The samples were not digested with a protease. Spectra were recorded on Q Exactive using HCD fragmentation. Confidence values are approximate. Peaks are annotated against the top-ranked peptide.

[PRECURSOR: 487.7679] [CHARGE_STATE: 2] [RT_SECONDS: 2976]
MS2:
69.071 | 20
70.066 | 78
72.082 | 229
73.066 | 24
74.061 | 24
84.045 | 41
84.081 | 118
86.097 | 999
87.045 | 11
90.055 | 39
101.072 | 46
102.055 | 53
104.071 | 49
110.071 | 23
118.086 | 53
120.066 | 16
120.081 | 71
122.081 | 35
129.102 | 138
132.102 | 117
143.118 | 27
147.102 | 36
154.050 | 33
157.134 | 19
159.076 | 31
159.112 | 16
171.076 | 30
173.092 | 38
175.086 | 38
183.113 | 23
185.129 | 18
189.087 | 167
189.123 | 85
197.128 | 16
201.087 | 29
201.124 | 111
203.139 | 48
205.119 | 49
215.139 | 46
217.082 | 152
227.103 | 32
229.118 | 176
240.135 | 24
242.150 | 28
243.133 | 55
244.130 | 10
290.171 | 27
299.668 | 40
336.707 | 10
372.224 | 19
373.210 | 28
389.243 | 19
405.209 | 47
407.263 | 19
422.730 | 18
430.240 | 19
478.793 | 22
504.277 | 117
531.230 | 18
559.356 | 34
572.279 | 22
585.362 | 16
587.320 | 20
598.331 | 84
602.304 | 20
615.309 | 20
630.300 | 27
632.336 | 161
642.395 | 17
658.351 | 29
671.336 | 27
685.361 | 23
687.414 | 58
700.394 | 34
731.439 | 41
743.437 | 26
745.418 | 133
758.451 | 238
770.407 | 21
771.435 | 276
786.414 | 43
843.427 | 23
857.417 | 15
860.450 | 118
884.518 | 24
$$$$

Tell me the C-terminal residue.
Residue: leucine or isoleucine (L/I).

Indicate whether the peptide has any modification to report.
Negative.

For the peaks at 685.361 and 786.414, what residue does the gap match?
A gap of 101.053 fits threonine (T), residue mass 101.048.

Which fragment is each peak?
86.097 -> immonium L/I, 758.451 -> y7, 189.087 -> a2, 217.082 -> b2, 132.102 -> y1, 189.123 -> y2, 687.414 -> y6, 102.055 -> immonium E, 101.072 -> immonium Q, 786.414 -> b7, 84.045 -> immonium E-18, 559.356 -> y5, 290.171 -> y3, 74.061 -> immonium T, 685.361 -> b6, 843.427 -> b8, 572.279 -> b5

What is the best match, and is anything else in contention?
SEAQRITGL, 99%

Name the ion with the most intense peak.
The ion observed at m/z 86.097 is immonium L/I. It represents the immonium ion of leucine or isoleucine.

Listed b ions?
b2, b5, b6, b7 and b8.